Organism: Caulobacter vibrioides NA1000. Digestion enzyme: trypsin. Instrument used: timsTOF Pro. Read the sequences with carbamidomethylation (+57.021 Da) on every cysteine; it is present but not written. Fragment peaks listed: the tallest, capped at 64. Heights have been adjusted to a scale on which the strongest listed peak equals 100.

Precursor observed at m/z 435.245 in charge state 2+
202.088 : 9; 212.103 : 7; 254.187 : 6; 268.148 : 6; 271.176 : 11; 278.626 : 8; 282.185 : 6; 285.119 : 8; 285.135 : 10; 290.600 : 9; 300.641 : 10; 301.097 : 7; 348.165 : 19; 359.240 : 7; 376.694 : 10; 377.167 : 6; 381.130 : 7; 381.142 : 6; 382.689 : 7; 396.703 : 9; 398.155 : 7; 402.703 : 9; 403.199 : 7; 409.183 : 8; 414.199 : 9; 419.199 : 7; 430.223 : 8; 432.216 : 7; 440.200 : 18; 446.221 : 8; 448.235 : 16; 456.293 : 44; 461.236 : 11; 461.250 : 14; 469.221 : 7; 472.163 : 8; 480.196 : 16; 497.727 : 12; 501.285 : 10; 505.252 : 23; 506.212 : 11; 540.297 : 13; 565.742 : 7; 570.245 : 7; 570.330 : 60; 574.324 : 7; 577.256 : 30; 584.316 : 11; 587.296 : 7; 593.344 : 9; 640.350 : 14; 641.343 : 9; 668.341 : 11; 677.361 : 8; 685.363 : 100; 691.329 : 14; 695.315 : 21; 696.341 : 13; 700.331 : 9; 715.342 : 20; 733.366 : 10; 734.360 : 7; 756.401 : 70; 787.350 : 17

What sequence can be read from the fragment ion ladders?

From precursor m/z 435.245 and charge 2+, the neutral mass comes to 868.475 Da.

Here is the y series, read from the C-terminus and starting from water plus a proton (19.018):
y(n) 359.240: +340.222 = a gap that this step does not resolve
y(n) 456.293: +97.053 = P
y(n) 570.330: +114.037 = N
y(n) 685.363: +115.033 = D
y(n) 756.401: +71.038 = A
Spacing between the final y ion and MH+: 113.08 = L/I

Sequence with mass gaps: LADNP(340.222 Da). Mass does not tell L from I, so L stands for either.

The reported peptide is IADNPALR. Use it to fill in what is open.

- ALR: calculated 340.222, observed 340.222
Whole peptide: calculated 868.477 Da, measured 868.475.

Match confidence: confident
Fragment ions: 685.363 y6, 756.401 y7, 570.330 y5, 456.293 y4, 668.341 y6-NH3, 271.176 y2-NH3, 414.199 b4, 677.361 b7-H2O, 359.240 y3